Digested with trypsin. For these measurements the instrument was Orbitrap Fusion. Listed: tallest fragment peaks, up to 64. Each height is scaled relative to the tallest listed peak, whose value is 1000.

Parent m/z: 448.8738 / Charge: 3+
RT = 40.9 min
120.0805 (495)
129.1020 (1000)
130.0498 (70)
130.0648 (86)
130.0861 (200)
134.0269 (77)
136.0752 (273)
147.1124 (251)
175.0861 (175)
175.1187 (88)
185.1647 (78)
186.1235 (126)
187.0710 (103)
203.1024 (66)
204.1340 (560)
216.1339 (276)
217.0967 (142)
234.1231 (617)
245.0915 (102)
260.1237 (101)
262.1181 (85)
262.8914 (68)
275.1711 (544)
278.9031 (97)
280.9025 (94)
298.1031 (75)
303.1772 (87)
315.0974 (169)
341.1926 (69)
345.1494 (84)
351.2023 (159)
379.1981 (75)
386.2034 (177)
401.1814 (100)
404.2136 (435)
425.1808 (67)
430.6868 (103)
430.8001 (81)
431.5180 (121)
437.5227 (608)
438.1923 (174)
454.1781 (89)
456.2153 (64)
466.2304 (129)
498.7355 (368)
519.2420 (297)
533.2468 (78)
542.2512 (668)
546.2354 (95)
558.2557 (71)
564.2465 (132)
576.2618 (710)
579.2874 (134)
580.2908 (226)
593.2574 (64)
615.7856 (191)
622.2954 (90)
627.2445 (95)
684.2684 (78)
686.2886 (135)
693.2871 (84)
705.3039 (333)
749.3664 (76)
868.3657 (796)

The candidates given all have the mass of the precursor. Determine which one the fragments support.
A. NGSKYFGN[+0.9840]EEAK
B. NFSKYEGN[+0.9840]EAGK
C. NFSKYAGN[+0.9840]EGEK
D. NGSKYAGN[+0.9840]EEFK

NFSKYEGN[+0.9840]EAGK (B). Count the b and y ions that match: 3 for A, 13 for B, 7 for C and 2 for D.

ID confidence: very strong, 99%
Peak identities: 129.1020 -> y1-18, 868.3657 -> y8, 576.2618 -> y6, 542.2512 -> y10^2, 234.1231 -> a2, 204.1340 -> y2, 275.1711 -> y3, 120.0805 -> imm(F), 404.2136 -> y4, 498.7355 -> y9^2, 705.3039 -> y7, 519.2420 -> y5, 216.1339 -> int(SK), 136.0752 -> imm(Y), 147.1124 -> y1, 130.0861 -> y1-17, 615.7856 -> y11^2, 386.2034 -> y4-18, 186.1235 -> y2-18, 187.0710 -> int(EG), 245.0915 -> b2-17, 260.1237 -> y5^2, 622.2954 -> b5-18, 262.1181 -> b2, 533.2468 -> y10-18^2, 379.1981 -> int(SKY), 558.2557 -> y6-18